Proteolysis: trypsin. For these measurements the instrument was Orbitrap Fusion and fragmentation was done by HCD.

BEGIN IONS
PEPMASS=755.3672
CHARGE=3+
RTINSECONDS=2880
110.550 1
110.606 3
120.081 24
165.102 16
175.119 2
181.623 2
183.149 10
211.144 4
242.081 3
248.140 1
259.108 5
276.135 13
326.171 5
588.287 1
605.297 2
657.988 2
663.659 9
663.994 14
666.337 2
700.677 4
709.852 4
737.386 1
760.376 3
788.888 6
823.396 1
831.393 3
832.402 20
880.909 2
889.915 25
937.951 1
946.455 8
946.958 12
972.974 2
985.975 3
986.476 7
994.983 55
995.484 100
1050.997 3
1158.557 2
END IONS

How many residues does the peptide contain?
Residue count: 22.

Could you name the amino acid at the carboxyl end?
Arginine, symbol R.

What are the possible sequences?
#1 FQPLDSGTSGVTSRPEQASGSR (confidence 0.99)

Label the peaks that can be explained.
- 175.119: y1
- 605.297: y6
- 831.393: y8
- 588.287: y11++
- 666.337: y13++
- 709.852: y14++
- 760.376: y15++
- 788.888: y16++
- 832.402: y17++
- 889.915: y18++
- 946.455: y19++
- 994.983: y20++
- 663.659: y20+++
- 276.135: b2
- 1158.557: y11-NH3
- 823.396: y17-H2O++
- 880.909: y18-H2O++
- 937.951: y19-NH3++
- 985.975: y20-H2O++
- 986.476: y20-NH3++
- 259.108: b2-NH3
- 248.140: a2
- 183.149: int PL-CO
- 211.144: int PL
- 326.171: int PLD
- 120.081: imm(F)
- 663.994: y20+++ 13C
- 946.958: y19++ 13C
- 995.484: y20++ 13C